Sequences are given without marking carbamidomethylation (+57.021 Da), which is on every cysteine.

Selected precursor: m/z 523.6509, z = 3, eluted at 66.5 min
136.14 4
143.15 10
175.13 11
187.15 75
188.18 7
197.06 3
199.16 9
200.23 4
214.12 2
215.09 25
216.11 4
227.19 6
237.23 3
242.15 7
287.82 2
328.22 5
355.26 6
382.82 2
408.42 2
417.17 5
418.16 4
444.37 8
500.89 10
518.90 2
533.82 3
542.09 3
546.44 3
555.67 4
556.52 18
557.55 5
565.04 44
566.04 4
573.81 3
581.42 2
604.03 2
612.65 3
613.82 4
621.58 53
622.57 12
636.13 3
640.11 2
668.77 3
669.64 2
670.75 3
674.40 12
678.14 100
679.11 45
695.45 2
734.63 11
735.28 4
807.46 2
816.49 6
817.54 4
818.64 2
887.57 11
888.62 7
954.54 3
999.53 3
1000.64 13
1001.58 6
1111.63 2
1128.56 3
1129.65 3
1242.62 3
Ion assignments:
mz,ion
175.13,y1
546.44,y4
674.40,y5
816.49,y6
887.57,y7
444.37,y7++
1000.64,y8
500.89,y8++
565.04,y9++
621.58,y10++
678.14,y11++
734.63,y12++
215.09,b2
328.22,b3
1111.63,y9-NH3
187.15,a2
817.54,y6 13C
888.62,y7 13C
1001.58,y8 13C
ID: TLLLQIAK(+14.02)QELER 90%
Monoisotopic mass: 1567.9297 Da
Precursor error: +0.7 ppm
Intensity explained: 64%
Backbone bonds with an ion: 10 of 12
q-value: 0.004
Observed mass: 1567.931 Da
Order taken from the database: E10-E12

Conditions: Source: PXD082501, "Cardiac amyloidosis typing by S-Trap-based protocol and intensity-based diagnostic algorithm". Biological source: Homo sapiens. The sample: material: endomyocardial biopsy, amyloid-rich microdissected area; clinical group: cardiac amyloidosis; extract: S-Trap tryptic digest. The proteins had been digested by trypsin. The peptide ions were fragmented by HCD; the mass spectrometer was Orbitrap Fusion. The fragment scans are low resolution (about ±0.5 m/z).